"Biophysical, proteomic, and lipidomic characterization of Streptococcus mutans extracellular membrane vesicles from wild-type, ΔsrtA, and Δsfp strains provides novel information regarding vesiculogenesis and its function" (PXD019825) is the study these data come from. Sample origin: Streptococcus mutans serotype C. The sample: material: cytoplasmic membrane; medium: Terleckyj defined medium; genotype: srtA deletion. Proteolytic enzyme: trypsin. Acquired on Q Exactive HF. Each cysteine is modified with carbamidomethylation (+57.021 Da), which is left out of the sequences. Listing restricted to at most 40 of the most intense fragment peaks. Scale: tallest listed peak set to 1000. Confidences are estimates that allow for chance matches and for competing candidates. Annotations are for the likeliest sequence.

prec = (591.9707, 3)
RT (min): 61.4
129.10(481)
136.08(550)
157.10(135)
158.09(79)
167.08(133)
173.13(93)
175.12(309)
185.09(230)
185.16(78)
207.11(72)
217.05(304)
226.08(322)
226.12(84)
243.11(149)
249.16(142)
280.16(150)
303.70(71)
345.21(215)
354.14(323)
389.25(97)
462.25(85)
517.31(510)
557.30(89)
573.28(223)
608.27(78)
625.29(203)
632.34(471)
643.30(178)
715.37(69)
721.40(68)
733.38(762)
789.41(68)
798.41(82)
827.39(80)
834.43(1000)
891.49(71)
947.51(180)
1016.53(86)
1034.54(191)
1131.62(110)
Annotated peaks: PS-CO internal = 157.10, y1-NH3+ = 158.09, PS-H2O internal = 167.08, y1+ = 175.12, PS internal = 185.09, b2-H2O+ = 226.08, NQ internal = 243.11, b3-H2O+ = 354.14, y3+ = 389.25, y4+ = 517.31, y10-H2O++ = 557.30, b6-H2O+ = 625.29, y5+ = 632.34, b6+ = 643.30, y6-H2O+ = 715.37, y6+ = 733.38, b8+ = 827.39, y7+ = 834.43, y8+ = 947.51, y9-H2O+ = 1016.53, y9+ = 1034.54
Best hit: ENQASLPSLTTDQTIR, confident, 99%
Modified residues: none | Chemical formula: C73H124N22O29 | Theoretical neutral mass: 1772.8905 Da | Backbone bonds with an ion: 9 of 15 | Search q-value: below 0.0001 | Protein: Endonuclease MutS2 (mutS2, Q8DSD1) | Position in protein: 283-298 | Protein's organism: Streptococcus mutans | Precursor neutral mass: 1772.890 Da